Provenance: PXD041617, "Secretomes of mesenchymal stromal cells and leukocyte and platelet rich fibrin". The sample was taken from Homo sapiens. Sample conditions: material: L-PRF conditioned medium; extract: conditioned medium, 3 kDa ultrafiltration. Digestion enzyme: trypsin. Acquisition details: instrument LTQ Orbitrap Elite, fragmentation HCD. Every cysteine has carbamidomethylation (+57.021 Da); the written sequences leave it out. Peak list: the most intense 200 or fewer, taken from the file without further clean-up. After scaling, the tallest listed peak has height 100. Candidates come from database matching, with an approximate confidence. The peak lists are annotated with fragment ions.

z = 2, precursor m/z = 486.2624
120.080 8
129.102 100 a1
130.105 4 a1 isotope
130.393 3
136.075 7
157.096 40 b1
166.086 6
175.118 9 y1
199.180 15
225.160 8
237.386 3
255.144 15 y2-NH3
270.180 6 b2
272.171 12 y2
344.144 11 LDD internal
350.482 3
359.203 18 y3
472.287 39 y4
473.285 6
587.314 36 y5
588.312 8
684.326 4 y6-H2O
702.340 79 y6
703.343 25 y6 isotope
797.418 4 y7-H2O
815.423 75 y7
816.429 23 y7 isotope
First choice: (carb)-ILDDLSPR (high)
Modified residues: carbamylation on the N-terminus | Calculated mass: 970.5084 Da | Backbone bonds with an ion: 7 of 7 | Organism: Homo sapiens | Order taken from the database: none